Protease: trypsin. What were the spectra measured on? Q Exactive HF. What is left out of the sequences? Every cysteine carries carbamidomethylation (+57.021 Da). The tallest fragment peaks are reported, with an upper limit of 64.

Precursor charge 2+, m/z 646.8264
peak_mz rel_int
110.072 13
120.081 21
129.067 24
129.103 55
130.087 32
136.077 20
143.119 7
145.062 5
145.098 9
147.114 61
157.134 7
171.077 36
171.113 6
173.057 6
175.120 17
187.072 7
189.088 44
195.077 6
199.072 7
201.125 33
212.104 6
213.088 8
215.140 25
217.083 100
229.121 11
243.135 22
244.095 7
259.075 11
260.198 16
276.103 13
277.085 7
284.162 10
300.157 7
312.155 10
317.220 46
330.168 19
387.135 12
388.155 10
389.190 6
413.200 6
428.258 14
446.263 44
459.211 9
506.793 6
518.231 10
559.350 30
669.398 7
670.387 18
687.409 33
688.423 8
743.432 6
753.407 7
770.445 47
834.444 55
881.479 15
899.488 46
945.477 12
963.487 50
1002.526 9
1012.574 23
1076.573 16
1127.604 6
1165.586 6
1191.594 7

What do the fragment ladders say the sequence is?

The precursor at m/z 646.8264, charge 2+, has a neutral mass of 1291.638 Da.

y fragments, read from the C-terminus, starting with one water and one proton (19.018):
y1 147.114: +128.096 = K
y2 260.198: +113.084 = L/I
y3 317.220: +57.022 = G
y4 446.263: +129.043 = E
y5 559.350: +113.087 = L/I
y6 687.409: +128.059 = Q
y7 834.444: +147.035 = M(+15.99)
y8 963.487: +129.043 = E
y9 1076.573: +113.086 = L/I
y10 1191.594: +115.021 = D
From the final y ion to the full peptide (MH+): 101.05 = T

The b-ion series, read from the N-terminus, with a start of 1.007 (one proton):
b2 217.083: +216.076 = a gap that could be D + T, or E + S
b3 330.168: +113.085 = L/I
b4 459.211: +129.043 = E

This spectrum was matched to TDLEM(ox)QIEGLK, which has a computed mass of 1291.633 Da. The mass differences alone cannot distinguish L from I.

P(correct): 99%
Peak identities:
217.08: b2
147.11: y1
834.44: y7
129.10: y1-H2O
963.49: y8
770.45: y7-CH4SO
899.49: y8-CH4SO
317.22: y3
189.09: a2
446.26: y4
201.13: int DL-CO
687.41: y6
130.09: y1-NH3
559.35: y5
215.14: int LE-CO
1012.57: y9-CH4SO
243.14: int LE
330.17: b3
670.39: y6-NH3
1076.57: y9
260.20: y2
276.10: int M(ox)Q
945.48: y8-H2O
229.12: int DL
259.08: int EM(ox)-H2O
312.16: b3-H2O
518.23: int LEM(ox)Q
459.21: b4
143.12: int GL-CO
669.40: y6-H2O
1191.59: y10
300.16: int IEG
187.07: int EG
199.07: b2-H2O
277.09: int EM(ox)
389.19: int M(ox)QI
171.11: int GL
1127.60: y10-CH4SO